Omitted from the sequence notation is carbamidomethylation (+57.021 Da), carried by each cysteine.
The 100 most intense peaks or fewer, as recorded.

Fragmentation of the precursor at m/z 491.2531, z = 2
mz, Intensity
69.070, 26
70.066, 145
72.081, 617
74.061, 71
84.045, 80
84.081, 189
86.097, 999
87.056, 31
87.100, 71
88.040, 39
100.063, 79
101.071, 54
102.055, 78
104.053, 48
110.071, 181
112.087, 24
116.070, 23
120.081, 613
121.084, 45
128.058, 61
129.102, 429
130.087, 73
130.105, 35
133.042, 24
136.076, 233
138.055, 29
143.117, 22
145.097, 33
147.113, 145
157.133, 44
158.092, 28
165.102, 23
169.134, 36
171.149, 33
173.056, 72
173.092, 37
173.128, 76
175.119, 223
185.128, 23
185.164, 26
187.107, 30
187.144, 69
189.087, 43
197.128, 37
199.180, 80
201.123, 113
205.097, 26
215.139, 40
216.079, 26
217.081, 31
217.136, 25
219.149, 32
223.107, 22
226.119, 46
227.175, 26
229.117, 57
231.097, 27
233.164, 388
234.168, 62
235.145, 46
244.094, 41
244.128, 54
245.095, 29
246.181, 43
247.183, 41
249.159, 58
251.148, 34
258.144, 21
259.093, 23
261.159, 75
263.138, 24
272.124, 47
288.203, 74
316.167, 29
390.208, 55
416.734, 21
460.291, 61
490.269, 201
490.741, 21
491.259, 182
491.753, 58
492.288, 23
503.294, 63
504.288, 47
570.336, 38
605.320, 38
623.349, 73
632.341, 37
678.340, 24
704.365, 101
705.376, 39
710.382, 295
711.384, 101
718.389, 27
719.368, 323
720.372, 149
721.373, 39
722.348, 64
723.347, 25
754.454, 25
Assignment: DGVSYTLAR [firm, 99%]
Formula: C42H68N12O15; Explained intensity: 33%; Cleavages seen: 5 of 8; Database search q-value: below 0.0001; Taxon: Nasonia vitripennis; Observed mass: 980.492 Da
Peak annotations:
72.081	V immonium
74.061	T immonium
86.097	L/I immonium
87.100	L/I immonium isotope
88.040	a1
112.087	R-NH3 immonium
136.076	Y immonium
158.092	y1-NH3
173.056	b2
175.119	y1
244.128	a3
272.124	b3
460.291	y4
623.349	y5
710.382	y6
711.384	y6 isotope

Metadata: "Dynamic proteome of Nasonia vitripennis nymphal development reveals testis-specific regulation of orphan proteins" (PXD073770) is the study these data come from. Species: Nasonia vitripennis. The peptides come from proteins digested with trypsin. Tandem mass spectra were obtained on Q Exactive HF.